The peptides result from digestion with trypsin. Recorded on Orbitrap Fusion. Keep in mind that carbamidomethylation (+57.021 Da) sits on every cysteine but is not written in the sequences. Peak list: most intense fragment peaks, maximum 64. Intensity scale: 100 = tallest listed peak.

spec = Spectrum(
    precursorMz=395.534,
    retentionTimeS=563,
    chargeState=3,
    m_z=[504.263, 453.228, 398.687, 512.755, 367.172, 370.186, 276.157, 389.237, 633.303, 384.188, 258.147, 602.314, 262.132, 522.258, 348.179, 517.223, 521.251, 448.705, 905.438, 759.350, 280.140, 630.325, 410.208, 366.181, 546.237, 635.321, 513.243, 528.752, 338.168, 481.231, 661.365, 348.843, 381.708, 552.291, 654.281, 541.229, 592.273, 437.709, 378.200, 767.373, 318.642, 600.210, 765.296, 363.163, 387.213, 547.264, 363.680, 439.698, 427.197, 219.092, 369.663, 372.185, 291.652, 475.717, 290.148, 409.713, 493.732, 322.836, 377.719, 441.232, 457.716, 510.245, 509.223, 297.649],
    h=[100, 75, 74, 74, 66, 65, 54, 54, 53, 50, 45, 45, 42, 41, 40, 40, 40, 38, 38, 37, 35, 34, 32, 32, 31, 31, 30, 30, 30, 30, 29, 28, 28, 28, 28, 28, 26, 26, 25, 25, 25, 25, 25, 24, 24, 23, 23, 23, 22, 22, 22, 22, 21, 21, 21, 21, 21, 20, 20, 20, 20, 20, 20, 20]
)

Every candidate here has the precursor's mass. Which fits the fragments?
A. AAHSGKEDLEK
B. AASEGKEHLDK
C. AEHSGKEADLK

Chosen: A (AAHSGKEDLEK). Matched b and y ions per candidate: 10 for A, 0 for B and 0 for C.

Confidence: secure, 99%
Marked peaks: y2-H2O (258.147) | b3-H2O (262.132) | y2 (276.157) | b3 (280.140) | b4 (367.172) | y3 (389.237) | b8^2+ (398.687) | y7^2+ (409.713) | y8^2+ (453.228) | y4 (504.263) | y9-H2O^2+ (512.755) | y9-NH3^2+ (513.243) | b6 (552.291) | y5 (633.303)